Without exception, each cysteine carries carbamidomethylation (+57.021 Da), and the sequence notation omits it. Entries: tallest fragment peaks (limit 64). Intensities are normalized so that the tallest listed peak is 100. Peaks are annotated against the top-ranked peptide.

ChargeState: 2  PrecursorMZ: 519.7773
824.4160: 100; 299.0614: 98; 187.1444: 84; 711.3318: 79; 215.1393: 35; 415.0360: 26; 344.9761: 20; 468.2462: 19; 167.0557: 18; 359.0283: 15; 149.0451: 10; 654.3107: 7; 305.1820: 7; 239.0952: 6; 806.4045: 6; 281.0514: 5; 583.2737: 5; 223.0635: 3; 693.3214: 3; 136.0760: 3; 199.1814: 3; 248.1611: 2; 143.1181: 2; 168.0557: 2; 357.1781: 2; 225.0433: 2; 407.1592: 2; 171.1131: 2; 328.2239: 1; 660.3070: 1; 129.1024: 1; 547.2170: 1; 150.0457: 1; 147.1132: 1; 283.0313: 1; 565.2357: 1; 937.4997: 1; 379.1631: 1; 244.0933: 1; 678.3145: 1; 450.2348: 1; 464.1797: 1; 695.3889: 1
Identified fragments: 129.1024 [y1-H2O], 136.0760 [immonium Y], 143.1181 [internal IG-CO], 147.1132 [y1], 171.1131 [internal IG], 187.1444 [a2], 215.1393 [b2], 244.0933 [internal GAD], 248.1611 [y2], 305.1820 [y3], 328.2239 [b3], 357.1781 [internal IGAD], 407.1592 [internal GADY], 450.2348 [y4-H2O], 468.2462 [y4], 583.2737 [y5], 654.3107 [y6], 693.3214 [y7-H2O], 711.3318 [y7], 806.4045 [y8-H2O], 824.4160 [y8], 937.4997 [y9]
Best hit: TLIGADYGTK, probability 99%
Precursor error: +0.7 ppm
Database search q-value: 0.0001
From protein: tRNA (adenine(58)-N(1))-methyltransferase catalytic subunit TRMT61A (LOC113499542, A0A7E5W5U5)
Organism: Trichoplusia ni
Stretches of unproven order: none

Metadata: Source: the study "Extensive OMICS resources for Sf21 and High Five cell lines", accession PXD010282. The study covers Spodoptera frugiperda and Trichoplusia ni. Experimental condition: strain: High Five; material: cells; extract: tryptic peptides, high pH reversed-phase prefractionated; method: MaxQuant Andromeda peak list, HCD FTMS. enzyme=trypsin. Peaks come from MaxQuant's processed lists, in which most multiply charged fragments are given as 1+.